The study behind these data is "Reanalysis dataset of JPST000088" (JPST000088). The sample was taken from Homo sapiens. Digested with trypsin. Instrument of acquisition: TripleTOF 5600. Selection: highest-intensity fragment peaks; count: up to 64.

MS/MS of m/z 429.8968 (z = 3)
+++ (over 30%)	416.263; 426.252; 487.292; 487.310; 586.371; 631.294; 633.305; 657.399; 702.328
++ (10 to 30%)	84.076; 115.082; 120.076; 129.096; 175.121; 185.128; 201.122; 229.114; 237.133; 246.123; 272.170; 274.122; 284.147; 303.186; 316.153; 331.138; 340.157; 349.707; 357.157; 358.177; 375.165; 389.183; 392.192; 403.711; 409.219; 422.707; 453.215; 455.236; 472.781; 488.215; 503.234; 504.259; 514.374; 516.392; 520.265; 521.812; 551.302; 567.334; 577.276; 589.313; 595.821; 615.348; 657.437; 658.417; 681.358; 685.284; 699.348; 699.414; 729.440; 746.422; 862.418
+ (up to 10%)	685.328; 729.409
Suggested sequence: C(cam)LTQQAVALQR
Probability correct: 0.90
Modifications: carbamidomethylation on C1
Molecular formula: C53H94N18O17S
Explained intensity: 32%
Bond coverage: 8 of 10
From protein: Clustered mitochondria protein homolog (CLUH, O75153)
Residues: 1196-1206
Species: Homo sapiens
Order not shown by the fragments: C1-L2, L9-Q10
Annotation: 175.12 y1; 416.26 y3; 487.29 y4; 586.37 y5; 657.40 y6; 274.12 b2; 375.17 b3; 503.23 b4; 631.29 b5; 702.33 b6; 357.16 b3-H2O; 685.28 b6-NH3; 246.12 a2